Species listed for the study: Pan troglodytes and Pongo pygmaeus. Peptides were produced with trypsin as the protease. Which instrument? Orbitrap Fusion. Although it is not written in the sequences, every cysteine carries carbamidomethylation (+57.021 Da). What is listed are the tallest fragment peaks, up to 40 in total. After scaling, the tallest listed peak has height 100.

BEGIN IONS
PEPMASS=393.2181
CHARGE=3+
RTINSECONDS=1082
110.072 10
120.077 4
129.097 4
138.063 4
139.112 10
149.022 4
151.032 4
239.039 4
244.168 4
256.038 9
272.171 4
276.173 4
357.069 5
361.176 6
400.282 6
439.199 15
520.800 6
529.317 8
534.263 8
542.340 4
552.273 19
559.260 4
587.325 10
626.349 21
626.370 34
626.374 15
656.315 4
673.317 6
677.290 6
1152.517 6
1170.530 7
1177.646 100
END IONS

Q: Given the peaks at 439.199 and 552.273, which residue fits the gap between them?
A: The two peaks differ by 113.074; this matches leucine or isoleucine (L/I), residue mass 113.084.

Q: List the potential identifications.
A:
  HAETLPEKPR, 90%

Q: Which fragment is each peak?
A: 272.171 y2, 529.317 y4, 626.370 y5, 520.800 y9 2+, 439.199 b4, 552.273 b5, 534.263 b5-H2O, 1177.646 parent, 110.072 imm H

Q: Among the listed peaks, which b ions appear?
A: b4 and b5.

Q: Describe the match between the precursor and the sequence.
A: Against the calculated m/z of 393.2157, the error is +6.2 ppm.